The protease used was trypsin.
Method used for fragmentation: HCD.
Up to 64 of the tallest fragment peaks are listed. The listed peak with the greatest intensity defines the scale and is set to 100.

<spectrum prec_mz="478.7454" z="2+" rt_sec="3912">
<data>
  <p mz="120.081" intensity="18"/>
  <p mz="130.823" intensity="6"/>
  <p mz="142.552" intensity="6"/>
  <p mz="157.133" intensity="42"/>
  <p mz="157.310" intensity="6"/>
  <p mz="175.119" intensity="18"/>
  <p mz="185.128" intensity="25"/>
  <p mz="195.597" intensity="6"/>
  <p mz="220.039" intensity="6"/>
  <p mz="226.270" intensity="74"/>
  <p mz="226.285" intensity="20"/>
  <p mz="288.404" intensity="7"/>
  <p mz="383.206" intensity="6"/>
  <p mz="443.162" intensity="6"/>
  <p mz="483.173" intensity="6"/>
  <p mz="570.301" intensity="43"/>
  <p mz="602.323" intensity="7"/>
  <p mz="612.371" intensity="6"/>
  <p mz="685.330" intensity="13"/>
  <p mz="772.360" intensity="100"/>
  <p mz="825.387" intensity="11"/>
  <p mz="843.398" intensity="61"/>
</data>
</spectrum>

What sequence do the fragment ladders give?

Charge 2+ and m/z 478.7454 put the neutral mass of the precursor at 955.476 Da.

y ladder as read from the C-terminus, with water plus a proton (19.018) as the base:
y1 175.119: +156.101 = R
y ion 570.301: +395.182 = a stretch of undetermined residues
y ion 685.330: +115.029 = D
y ion 772.360: +87.030 = S
y ion 843.398: +71.038 = A
Between the last y ion and the whole peptide (MH+): 113.09 = L/I

Result: LASD[395.182 Da]R, incomplete where a mass is shown. Read L as L or I.

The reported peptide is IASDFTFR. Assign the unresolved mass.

395.182 = FTF (calculated 395.185)
Peptide mass: 955.476 Da (calculated).

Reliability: very high, 99%
Peak assignments: immonium F at 120.08, a2 at 157.13, y1 at 175.12, b2 at 185.13, y4 at 570.30, y5 at 685.33, y6 at 772.36, y7-H2O at 825.39, y7 at 843.40